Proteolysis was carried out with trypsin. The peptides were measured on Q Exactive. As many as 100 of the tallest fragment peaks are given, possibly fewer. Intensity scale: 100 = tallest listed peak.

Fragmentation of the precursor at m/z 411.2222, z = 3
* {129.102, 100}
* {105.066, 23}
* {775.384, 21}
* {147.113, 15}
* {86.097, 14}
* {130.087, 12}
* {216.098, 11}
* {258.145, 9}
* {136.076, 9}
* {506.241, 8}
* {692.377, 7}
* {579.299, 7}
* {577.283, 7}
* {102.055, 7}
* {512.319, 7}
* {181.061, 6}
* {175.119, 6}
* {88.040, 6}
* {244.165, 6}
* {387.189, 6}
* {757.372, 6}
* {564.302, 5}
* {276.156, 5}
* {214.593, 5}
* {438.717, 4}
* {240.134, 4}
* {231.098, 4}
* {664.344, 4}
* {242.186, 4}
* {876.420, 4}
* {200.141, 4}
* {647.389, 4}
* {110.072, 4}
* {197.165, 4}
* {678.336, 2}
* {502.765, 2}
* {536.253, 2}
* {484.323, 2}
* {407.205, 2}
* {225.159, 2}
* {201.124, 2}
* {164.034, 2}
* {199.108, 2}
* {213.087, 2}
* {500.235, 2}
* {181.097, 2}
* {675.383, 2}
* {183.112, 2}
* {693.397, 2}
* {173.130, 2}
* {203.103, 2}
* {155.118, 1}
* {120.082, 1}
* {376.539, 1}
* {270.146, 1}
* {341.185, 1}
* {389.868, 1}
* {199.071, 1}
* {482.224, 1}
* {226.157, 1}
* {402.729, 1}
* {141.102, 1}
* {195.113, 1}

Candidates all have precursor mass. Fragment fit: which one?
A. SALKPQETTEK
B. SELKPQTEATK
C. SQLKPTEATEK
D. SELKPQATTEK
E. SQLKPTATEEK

E
Totals of matched b and y ions: 2 for A, 1 for B, 6 for C, 2 for D and 8 for E.

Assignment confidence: 0.99
Annotated peaks: 147.113 [y1], 276.156 [y2], 203.103 [y3++], 506.241 [y4], 577.283 [y5], 678.336 [y6], 775.384 [y7], 216.098 [b2], 129.102 [y1-H2O], 130.087 [y1-NH3], 258.145 [y2-H2O], 387.189 [y3-H2O], 757.372 [y7-H2O], 564.302 [y10-NH3++], 199.071 [b2-NH3], 270.146 [int(PTA)], 500.235 [int(PTATE)], 86.097 [immonium L/I], 102.055 [immonium E]